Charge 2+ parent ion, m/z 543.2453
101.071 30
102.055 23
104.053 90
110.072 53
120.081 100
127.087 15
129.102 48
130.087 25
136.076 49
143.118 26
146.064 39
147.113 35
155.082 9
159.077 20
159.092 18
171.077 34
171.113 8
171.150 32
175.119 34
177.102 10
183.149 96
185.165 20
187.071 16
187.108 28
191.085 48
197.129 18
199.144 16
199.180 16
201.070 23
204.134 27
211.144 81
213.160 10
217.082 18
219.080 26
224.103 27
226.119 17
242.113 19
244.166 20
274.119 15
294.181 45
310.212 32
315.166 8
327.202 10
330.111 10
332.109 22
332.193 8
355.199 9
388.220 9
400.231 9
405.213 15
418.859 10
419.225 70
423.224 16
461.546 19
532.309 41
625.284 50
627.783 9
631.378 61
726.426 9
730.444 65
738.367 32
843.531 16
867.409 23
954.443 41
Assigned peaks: [(102.055, "immonium E"), (104.053, "immonium M"), (120.081, "immonium F"), (129.102, "y1-18"), (130.087, "y1-17"), (147.113, "y1"), (191.085, "a2"), (201.070, "b2-18"), (219.080, "b2"), (294.181, "y2"), (330.111, "b3-18"), (332.109, "int. SDE"), (405.213, "y3-18"), (423.224, "y3"), (625.284, "y5"), (738.367, "y6"), (867.409, "y7"), (954.443, "y8")]
First choice: MSEISDEFK (almost certain, 99%)
PTMs: none | Calculated mass: 1084.4747 Da | Precursor mass error: +1.3 ppm | Bond coverage: 7 of 8 | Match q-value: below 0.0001 | Observed mass: 1084.476 Da | Cleavage: one end was not made by the enzyme

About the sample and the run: Organism: Homo sapiens. Sample details: material: brain microvessels; extract: tryptic peptides (FASP). Protease for the digest: trypsin. Data were collected with HCD fragmentation on Q Exactive HF.